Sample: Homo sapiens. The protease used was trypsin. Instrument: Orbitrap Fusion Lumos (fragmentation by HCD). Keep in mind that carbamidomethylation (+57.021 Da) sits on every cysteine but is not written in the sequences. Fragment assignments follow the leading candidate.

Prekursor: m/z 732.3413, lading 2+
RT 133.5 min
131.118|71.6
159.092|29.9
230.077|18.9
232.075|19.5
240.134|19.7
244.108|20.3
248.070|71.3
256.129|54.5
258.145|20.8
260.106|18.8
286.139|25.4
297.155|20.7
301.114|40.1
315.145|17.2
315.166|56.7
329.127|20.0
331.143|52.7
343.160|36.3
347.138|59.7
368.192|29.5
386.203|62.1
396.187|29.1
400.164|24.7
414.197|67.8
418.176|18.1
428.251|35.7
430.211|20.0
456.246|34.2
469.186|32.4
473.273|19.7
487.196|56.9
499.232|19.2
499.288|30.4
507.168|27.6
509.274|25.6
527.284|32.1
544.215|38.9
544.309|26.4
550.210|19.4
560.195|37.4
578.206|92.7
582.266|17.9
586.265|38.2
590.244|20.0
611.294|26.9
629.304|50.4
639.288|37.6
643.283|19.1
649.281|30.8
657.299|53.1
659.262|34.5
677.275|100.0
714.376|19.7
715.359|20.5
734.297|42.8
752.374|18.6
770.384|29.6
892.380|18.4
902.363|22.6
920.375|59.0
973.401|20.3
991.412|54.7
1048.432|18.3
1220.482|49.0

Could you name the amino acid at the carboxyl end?
Leucine or isoleucine, written L/I.

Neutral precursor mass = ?
From (m/z − 1.00728) × 2 we get 1462.668 Da.

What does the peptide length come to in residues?
14 residues long.

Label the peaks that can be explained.
473.273 (y_5), 544.309 (y_6), 248.070 (b_2), 347.138 (b_3), 507.168 (b_4), 578.206 (b_5), 677.275 (b_6), 734.297 (b_7), 920.375 (b_8), 991.412 (b_9), 1048.432 (b_10), 456.246 (y_5-17), 527.284 (y_6-17), 770.384 (y_8-17), 329.127 (b_3-18), 560.195 (b_5-18), 659.262 (b_6-18), 902.363 (b_8-18), 973.401 (b_9-18), 550.210 (a_5), 649.281 (a_6), 892.380 (a_8), 315.145 (GWA internal), 331.143 (VCA internal), 430.211 (VCAV internal), 159.092 (imm. W)

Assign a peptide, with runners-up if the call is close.
SCVCAVGWAGNGIL (prob. 99%)

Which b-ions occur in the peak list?
b2, b3, b4, b5, b6, b7, b8, b9 and b10.

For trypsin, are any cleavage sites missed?
Zero missed sites.

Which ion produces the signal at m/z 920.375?
m/z 920.375 is b_8: the first 8 residues (SCVCAVGW), charge 1+.

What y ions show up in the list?
y5 and y6.